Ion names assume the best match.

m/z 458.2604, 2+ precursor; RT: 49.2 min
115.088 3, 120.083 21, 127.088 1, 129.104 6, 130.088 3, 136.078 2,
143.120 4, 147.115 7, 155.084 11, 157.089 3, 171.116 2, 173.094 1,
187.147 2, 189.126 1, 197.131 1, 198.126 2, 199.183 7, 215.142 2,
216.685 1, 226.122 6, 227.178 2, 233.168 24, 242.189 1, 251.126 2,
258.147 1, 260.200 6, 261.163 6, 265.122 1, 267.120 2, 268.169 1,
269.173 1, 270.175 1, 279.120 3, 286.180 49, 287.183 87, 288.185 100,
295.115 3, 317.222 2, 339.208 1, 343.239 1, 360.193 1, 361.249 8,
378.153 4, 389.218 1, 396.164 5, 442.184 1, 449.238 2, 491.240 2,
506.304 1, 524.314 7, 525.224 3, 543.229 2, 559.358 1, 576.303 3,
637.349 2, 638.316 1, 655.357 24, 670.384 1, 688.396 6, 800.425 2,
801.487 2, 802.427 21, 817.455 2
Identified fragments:
* 147.115 = y1
* 260.200 = y2
* 361.249 = y3
* 524.314 = y4
* 655.357 = y5
* 802.427 = y6
* 261.163 = b2
* 129.104 = y1-H2O
* 130.088 = y1-NH3
* 242.189 = y2-H2O
* 343.239 = y3-H2O
* 506.304 = y4-H2O
* 637.349 = y5-H2O
* 233.168 = a2
* 378.153 = MYT-H2O internal
* 396.164 = MYT internal
* 442.184 = FMY internal
* 120.083 = Imm-F
* 136.078 = Imm-Y
Call: IFMYTLK
Conf.: 99%
PTMs: none
Chemical formula: C45H70N8O10S
Calculated mass: 914.4936 Da
Precursor error: +13.8 ppm
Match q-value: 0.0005

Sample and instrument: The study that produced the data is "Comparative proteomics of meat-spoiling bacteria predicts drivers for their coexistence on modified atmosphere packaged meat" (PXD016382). The sample: material: bacterial cells; medium: meat simulation medium; time: exponential growth phase. Digest: trypsin. MS/MS on Q Exactive HF-X, fragmentation by HCD.